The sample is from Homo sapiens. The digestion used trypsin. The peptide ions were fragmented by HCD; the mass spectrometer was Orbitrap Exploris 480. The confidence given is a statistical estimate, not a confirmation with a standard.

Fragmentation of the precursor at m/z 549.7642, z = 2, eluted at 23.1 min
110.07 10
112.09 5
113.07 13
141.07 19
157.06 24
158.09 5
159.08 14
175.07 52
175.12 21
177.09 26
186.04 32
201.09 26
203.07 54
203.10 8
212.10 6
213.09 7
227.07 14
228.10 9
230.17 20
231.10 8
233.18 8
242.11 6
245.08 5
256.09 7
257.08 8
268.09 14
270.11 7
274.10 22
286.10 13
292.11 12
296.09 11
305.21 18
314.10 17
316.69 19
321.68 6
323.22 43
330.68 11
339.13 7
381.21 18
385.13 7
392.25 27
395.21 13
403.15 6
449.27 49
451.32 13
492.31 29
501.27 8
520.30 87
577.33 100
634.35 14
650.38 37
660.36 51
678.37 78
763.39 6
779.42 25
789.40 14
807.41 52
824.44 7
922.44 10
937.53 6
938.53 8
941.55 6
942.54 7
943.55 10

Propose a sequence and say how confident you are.
(+304.21)-SGAGTEDSA (confidence 0.99)

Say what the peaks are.
159.08: y2-H2O | 175.07: DS-CO internal | 177.09: y2 | 203.07: DS internal | 203.10: TE-CO internal | 213.09: TE-H2O internal | 227.07: ED-H2O internal | 231.10: TE internal | 245.08: ED internal | 274.10: y3-H2O | 292.11: y3 | 305.21: cleaved tag | 392.25: b1 | 403.15: y4-H2O | 449.27: b2 | 492.31: a3 | 520.30: b3 | 577.33: b4 | 650.38: a5 | 660.36: b5-H2O | 678.37: b5 | 779.42: a6 | 789.40: b6-H2O | 807.41: b6 | 922.44: b7

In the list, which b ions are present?
b1, b2, b3, b4, b5, b6 and b7.

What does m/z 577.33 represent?
m/z 577.33 = b4; the first 4 residues (SGAG), charge 1+.

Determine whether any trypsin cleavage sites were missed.
It has none.

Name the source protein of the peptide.
Ceruloplasmin (CP, P00450), residues 865 to 873.